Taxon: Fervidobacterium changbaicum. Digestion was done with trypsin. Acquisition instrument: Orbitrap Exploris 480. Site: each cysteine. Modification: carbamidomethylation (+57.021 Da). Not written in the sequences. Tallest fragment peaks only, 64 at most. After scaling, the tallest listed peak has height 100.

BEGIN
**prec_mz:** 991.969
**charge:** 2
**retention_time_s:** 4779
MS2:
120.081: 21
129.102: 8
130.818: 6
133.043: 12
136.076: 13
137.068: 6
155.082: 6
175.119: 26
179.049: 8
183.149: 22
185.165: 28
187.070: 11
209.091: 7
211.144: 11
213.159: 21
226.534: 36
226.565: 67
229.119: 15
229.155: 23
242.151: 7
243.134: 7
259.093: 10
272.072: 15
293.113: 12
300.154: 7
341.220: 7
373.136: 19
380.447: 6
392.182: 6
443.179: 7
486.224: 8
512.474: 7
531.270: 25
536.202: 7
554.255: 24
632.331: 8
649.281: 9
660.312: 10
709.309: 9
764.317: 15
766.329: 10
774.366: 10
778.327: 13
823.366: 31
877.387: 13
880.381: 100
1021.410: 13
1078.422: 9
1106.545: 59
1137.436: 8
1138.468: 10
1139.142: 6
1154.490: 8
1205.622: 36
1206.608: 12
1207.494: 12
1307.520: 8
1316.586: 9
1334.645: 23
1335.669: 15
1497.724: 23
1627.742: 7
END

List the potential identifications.
1. IDAGEYEVIIGGPDSYER [99%]

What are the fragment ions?
136.076 immonium Y | 155.082 int(GP) | 175.119 y1 | 185.165 int(VI-CO) | 187.070 int(DA) | 213.159 int(VI) | 229.119 b2 | 293.113 int(EY) | 300.154 b3 | 341.220 int(IIGG) | 373.136 int(DAGE) | 392.182 int(YEV) | 486.224 b5 | 554.255 y4 | 649.281 b6 | 766.329 y6 | 778.327 b7 | 823.366 y7 | 877.387 b8 | 880.381 y8 | 1106.545 y10 | 1205.622 y11 | 1334.645 y12 | 1497.724 y13

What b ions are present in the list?
b2, b3, b5, b6, b7 and b8.

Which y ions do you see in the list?
y1, y4, y6, y7, y8, y10, y11, y12 and y13.

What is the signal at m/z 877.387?
That's b8 at m/z 877.387, in other words the first 8 residues (IDAGEYEV), charge 1+.